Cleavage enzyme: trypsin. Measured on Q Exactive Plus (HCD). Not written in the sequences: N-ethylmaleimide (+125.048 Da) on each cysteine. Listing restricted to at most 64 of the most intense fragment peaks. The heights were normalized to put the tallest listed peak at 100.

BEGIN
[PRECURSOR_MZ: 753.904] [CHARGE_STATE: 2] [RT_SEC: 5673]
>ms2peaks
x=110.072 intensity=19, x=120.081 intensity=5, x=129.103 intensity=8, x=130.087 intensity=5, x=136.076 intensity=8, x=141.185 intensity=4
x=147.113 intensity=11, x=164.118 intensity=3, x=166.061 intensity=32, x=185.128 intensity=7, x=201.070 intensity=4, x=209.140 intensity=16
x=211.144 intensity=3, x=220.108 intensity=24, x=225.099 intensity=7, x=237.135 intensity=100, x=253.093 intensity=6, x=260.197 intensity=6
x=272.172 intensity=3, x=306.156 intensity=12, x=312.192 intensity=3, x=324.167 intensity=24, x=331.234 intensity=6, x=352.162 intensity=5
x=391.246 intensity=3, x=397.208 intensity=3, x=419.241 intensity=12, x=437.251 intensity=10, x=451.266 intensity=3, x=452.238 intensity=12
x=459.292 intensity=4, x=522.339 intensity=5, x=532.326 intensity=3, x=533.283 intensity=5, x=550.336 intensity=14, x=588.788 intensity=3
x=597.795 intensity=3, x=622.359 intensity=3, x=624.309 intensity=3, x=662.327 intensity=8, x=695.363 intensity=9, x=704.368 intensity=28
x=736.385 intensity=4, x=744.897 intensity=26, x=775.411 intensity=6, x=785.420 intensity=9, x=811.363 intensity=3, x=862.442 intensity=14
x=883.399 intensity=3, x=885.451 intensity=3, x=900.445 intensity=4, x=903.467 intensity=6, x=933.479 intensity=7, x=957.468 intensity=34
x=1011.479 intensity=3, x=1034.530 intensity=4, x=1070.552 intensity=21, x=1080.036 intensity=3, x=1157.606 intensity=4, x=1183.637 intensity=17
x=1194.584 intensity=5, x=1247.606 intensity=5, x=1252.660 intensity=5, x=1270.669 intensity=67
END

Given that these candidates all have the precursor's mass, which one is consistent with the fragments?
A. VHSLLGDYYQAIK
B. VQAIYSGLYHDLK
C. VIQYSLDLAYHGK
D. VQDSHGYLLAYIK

Option A: VHSLLGDYYQAIK. The number of matched b and y ions is 20 for A, 5 for B, 2 for C and 5 for D.

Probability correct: 0.99
Annotated peaks: 237.135 is b2, 1270.669 is y11, 957.468 is y8, 704.368 is y12 2+, 744.897 is prec-H2O 2+, 324.167 is b3, 1070.552 is y9, 110.072 is H immonium, 1183.637 is y10, 209.140 is a2, 550.336 is b5, 419.241 is b4-H2O, 306.156 is b3-H2O, 147.113 is y1, 437.251 is b4, 695.363 is y12-H2O 2+, 785.420 is y6, 136.076 is Y immonium, 129.103 is y1-H2O, 185.128 is int(AI), 225.099 is int(HS), 260.197 is y2, 331.234 is y3, 1247.606 is b11, 130.087 is y1-NH3, 522.339 is a5, 1252.660 is y11-H2O, 459.292 is y4, 900.445 is y7, 451.266 is int(HSLL), 885.451 is b8, 532.326 is b5-H2O, 624.309 is b11 2+, 588.788 is b10 2+, 622.359 is y5